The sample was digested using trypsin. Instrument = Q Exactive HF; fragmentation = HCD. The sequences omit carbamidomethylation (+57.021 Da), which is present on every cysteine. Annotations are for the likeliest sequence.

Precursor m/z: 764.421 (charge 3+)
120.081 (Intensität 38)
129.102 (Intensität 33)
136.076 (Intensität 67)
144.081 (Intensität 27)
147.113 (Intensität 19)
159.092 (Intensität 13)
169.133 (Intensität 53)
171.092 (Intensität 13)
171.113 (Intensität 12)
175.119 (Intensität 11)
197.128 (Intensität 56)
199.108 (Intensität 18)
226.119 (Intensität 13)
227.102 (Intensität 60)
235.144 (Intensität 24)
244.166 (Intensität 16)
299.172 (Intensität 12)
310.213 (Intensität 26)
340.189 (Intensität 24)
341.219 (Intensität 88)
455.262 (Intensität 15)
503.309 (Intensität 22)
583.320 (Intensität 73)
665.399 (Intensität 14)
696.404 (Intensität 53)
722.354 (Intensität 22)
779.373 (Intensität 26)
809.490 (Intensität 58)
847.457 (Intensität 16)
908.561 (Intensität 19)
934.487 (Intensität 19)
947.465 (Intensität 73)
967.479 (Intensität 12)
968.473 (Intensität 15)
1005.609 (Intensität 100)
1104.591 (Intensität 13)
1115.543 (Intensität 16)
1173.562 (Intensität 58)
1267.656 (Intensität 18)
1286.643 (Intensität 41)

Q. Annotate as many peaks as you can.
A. y_1+ +K (147.113), y_2+ +P (244.166), y_3+ +P (341.219), y_3++ (171.113), y_4+ +N (455.262), y_6+ +GA (583.320), y_7+ +L (696.404), y_8+ +I (809.490), y_9+ +V (908.561), y_10+ +P (1005.609), y_10++ (503.309), b_6+ (722.354), b_7+ +G (779.373), b_9+ +PA (947.465), b_11+ +PE (1173.562), b_12+ +L (1286.643), y_1-H2O+ (129.102), y_7-NH3++ (340.189), int. PV-CO (169.133), int. PV (197.128), int. PE-CO (199.108), int. GPA (226.119), int. PE (227.102), int. LPV (310.213), immonium F (120.081)

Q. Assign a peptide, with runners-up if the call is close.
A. KTFDMVGPAPELPVILGANPPK
Chance of being right: 99%